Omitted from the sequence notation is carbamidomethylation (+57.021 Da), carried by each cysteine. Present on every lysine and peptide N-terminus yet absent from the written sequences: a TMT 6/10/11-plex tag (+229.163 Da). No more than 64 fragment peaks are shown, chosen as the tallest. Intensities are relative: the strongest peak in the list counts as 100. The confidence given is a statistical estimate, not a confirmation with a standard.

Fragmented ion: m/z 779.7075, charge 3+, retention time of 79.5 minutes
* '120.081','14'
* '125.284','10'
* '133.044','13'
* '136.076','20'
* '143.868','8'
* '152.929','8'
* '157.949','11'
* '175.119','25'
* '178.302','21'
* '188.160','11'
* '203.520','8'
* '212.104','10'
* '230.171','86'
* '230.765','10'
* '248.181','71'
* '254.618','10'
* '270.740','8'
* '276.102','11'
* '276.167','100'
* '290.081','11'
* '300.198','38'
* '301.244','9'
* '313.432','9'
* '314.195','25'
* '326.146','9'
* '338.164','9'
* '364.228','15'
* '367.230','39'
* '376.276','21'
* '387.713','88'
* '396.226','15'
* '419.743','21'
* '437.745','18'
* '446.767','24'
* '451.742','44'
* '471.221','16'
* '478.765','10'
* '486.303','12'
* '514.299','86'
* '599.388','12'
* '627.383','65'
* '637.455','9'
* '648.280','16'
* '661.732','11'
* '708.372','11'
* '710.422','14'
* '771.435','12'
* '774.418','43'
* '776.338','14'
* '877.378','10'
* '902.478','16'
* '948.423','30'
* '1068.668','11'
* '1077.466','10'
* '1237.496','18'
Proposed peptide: HFIM[Oxidation]QVVCEATQCPDTR
Match confidence: confident, 99%
Modifications: oxidation on M4
Elemental formula: C95[13C]4H158N27[15N]O31S3
Monoisotopic mass: 2336.0914 Da
Mass error: +3.9 ppm
Backbone bonds with an ion: 13 of 16
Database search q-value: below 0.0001
Precursor neutral mass: 2336.101 Da
What each peak is:
* '120.081','14' [immonium F]
* '125.284','10' [none]
* '133.044','13' [immonium C(cam)]
* '136.076','20' [none]
* '143.868','8' [none]
* '152.929','8' [none]
* '157.949','11' [none]
* '175.119','25' [y_1]
* '178.302','21' [none]
* '188.160','11' [none]
* '203.520','8' [none]
* '212.104','10' [none]
* '230.171','86' [intact tag]
* '230.765','10' [none]
* '248.181','71' [none]
* '254.618','10' [none]
* '270.740','8' [none]
* '276.102','11' [internal M[Oxidation]Q]
* '276.167','100' [y_2]
* '290.081','11' [internal CE]
* '300.198','38' [none]
* '301.244','9' [none]
* '313.432','9' [none]
* '314.195','25' [b_3(2+)]
* '326.146','9' [none]
* '338.164','9' [none]
* '364.228','15' [none]
* '367.230','39' [b_1]
* '376.276','21' [none]
* '387.713','88' [b_4(2+)]
* '396.226','15' [none]
* '419.743','21' [none]
* '437.745','18' [none]
* '446.767','24' [none]
* '451.742','44' [b_5(2+)]
* '471.221','16' [y_4-NH3]
* '478.765','10' [none]
* '486.303','12' [a_2]
* '514.299','86' [b_2]
* '599.388','12' [a_3]
* '627.383','65' [b_3]
* '637.455','9' [none]
* '648.280','16' [y_5]
* '661.732','11' [none]
* '708.372','11' [none]
* '710.422','14' [b_4-CH4SO]
* '771.435','12' [none]
* '774.418','43' [b_4]
* '776.338','14' [y_6]
* '877.378','10' [y_7]
* '902.478','16' [b_5]
* '948.423','30' [y_8]
* '1068.668','11' [none]
* '1077.466','10' [y_9]
* '1237.496','18' [y_10]

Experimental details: Sampled organism(s): Mus musculus. Recorded for this sample: material: spinal cord, Triton X-100 insoluble fraction; extract: 0.5% Triton X-100 insoluble fraction. Protease used: trypsin. Instrument: Orbitrap Fusion Lumos.